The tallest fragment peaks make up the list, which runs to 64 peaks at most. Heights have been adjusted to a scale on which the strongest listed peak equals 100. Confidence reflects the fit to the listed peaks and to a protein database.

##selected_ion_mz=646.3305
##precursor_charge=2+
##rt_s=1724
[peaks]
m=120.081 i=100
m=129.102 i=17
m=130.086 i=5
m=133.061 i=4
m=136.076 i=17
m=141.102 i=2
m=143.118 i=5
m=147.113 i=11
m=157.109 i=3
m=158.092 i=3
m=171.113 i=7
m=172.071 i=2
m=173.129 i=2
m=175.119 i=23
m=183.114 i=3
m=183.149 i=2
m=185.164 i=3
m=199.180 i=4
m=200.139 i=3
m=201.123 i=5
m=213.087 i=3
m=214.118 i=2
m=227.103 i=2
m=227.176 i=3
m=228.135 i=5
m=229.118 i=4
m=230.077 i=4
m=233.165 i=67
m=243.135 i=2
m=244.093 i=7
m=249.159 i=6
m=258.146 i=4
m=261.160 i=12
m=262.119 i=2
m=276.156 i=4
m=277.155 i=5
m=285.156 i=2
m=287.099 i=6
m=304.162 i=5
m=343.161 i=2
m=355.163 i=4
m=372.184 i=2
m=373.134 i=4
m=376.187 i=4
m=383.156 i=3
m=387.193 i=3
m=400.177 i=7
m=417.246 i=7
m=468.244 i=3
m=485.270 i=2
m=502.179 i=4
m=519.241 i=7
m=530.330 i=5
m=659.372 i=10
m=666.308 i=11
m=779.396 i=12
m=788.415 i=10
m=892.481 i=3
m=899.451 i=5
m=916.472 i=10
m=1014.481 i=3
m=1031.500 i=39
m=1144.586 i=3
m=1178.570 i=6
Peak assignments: 120.081 is Imm-F; 129.102 is y1-H2O; 130.086 is y1-NH3; 143.118 is a2; 147.113 is y1; 171.113 is b2; 258.146 is y2-H2O; 276.156 is y2; 285.156 is b3; 287.099 is GND internal; 343.161 is NDI internal; 373.134 is NEE internal; 383.156 is b4-NH3; 387.193 is y3-H2O; 400.177 is b4; 519.241 is y4; 666.308 is y5; 779.396 is y6; 892.481 is y7; 1178.570 is y10
Assignment: IGNDILFNEEK (confident, 99%)
Mods: none | Molecular formula: C57H90N14O20 | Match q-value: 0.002 | Residues whose order the peaks leave open: N8-E9
Another precursor seems to contribute: FIDQEEILER (2+), giving 175.119 is y1; 261.160 is b2; 304.162 is y2; 376.187 is b3; 417.246 is y3; 530.330 is y4; 659.372 is y5; 788.415 is y6; 916.472 is y7; 1031.500 is y8; 1144.586 is y9

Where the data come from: Proteolysis: trypsin. Acquisition details: instrument Q Exactive HF, fragmentation HCD.